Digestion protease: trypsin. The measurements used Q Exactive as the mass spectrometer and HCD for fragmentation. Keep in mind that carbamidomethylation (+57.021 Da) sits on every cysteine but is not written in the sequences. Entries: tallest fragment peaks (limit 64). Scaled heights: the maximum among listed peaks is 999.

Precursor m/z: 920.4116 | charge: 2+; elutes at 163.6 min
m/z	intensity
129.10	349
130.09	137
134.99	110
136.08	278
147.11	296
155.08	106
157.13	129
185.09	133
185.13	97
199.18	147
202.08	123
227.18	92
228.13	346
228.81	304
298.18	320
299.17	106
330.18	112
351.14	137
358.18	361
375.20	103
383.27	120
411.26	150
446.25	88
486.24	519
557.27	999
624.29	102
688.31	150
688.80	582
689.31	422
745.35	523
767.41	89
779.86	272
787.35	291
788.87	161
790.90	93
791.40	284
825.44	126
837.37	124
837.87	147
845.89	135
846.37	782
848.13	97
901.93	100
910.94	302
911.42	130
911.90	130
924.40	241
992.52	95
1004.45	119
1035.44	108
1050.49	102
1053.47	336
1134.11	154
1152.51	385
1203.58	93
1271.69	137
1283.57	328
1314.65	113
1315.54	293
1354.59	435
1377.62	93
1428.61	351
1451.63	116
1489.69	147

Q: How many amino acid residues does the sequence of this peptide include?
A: Residues: 16.

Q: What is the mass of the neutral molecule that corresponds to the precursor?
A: 1838.809 Da, i.e. (m/z − 1.00728) × 2.

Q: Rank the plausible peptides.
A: {"(-17.03)-QFVQAMVEHGHELSNM": "confident"}

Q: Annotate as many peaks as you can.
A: y3 351.14; y7 787.35; y8 924.40; y10 1152.51; y11 1283.57; y12 1354.59; b3 358.18; b4 486.24; b5 557.27; b6 688.31; b9 1053.47; b11++ 624.29; b12++ 688.80; b13 1489.69; b13++ 745.35; b14++ 788.87; b15++ 845.89; y9-H2O 1035.44; b14-H2O++ 779.86; b15-NH3++ 837.37; a3 330.18; parent-H2O++ 911.42; parent-NH3++ 911.90; internal SN 202.08; internal VQ 228.13; internal VQA 299.17; internal FVQ 375.20; b15-NH3++ 13C 837.87